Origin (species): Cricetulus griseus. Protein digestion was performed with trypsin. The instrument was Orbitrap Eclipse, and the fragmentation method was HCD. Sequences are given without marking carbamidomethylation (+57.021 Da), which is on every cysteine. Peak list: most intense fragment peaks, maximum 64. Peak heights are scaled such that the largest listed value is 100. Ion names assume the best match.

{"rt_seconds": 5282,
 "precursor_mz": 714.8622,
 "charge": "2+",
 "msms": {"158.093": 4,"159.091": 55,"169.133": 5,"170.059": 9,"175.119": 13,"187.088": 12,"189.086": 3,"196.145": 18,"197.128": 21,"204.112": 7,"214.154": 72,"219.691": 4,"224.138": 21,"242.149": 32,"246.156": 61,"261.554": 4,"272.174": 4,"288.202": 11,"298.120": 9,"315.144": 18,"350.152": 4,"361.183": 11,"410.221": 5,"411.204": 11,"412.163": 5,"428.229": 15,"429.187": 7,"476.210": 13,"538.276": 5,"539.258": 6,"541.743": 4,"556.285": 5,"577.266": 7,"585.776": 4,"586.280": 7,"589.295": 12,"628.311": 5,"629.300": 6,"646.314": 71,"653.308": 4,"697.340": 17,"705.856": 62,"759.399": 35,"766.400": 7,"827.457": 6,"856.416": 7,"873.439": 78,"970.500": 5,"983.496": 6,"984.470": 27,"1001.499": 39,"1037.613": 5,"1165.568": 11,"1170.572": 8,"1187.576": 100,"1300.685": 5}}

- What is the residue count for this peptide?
  It has 12 residues.

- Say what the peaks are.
  158.093 (y1-NH3), 159.091 (immonium W), 175.119 (y1), 214.154 (a2), 224.138 (b2-H2O), 242.149 (b2), 246.156 (y2), 315.144 (y6-NH3 2+), 361.183 (y3), 410.221 (b3-H2O), 411.204 (b3-NH3), 428.229 (b3), 429.187 (int WQN), 476.210 (y4), 538.276 (b4-H2O), 539.258 (b4-NH3), 556.285 (b4), 585.776 (y10-NH3 2+), 589.295 (y5), 628.311 (y6-H2O), 646.314 (y6), 653.308 (b5-NH3), 705.856 (parent-H2O 2+), 759.399 (y7), 856.416 (y8-NH3), 873.439 (y8), 983.496 (y9-H2O), 984.470 (y9-NH3), 1001.499 (y9), 1165.568 (b10-H2O), 1187.576 (y10)

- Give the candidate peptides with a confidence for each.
  QIWQNLGLDDAR
P(correct): 0.99

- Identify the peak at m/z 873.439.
  The peak at m/z 873.439 is y8: the last 8 residues (NLGLDDAR), charge 1+.